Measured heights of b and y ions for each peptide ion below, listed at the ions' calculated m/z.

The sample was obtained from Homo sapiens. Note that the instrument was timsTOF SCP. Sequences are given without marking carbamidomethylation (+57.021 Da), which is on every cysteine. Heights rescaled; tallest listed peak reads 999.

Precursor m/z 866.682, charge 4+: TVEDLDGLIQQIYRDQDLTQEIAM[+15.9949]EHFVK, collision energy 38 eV
330.166	345	b3+
330.179	478	y5++
393.250	419	y3+
445.193	896	b4+
530.309	617	y4+
558.277	529	b5+
659.351	955	y5+
673.304	566	b6+
731.374	999	y12++
788.887	543	y13++
843.409	713	b8+
852.917	492	y14++
877.424	301	y7+
990.508	426	y8+
1119.550	735	y9+
1247.609	610	y10+

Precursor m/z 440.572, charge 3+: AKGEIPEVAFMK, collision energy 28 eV
386.203	643	b4+
411.215	918	y7++
425.222	743	y3+
496.259	668	y4+
499.287	475	b5+
595.327	999	y5+
596.340	656	b6+
724.370	506	y6+
725.383	337	b7+
821.423	375	y7+

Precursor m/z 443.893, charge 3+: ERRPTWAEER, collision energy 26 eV
270.156	475	b4++
286.151	454	b2+
304.162	422	y2+
345.664	871	y5++
433.204	689	y3+
442.252	534	b3+
504.241	999	y4+
513.759	460	b8++
539.305	599	b4+
578.281	630	b9++
690.321	460	y5+
791.368	395	y6+
888.421	235	y7+

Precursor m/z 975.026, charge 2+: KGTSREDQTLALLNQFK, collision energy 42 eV
374.203	883	b4+
422.240	580	y3+
649.367	999	y5+
774.374	839	b7+
833.488	740	y7+
902.433	722	b8+

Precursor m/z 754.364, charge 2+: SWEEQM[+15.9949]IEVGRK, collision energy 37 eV
274.119	762	b2+
303.214	511	y2+
360.235	785	y3+
403.161	663	b3+
459.304	739	y4+
532.204	488	b4+
588.346	633	y5+
701.430	999	y6+
807.298	381	b6+
848.466	69	y7+
976.524	785	y8+
1049.424	229	b8+
1234.610	366	y10+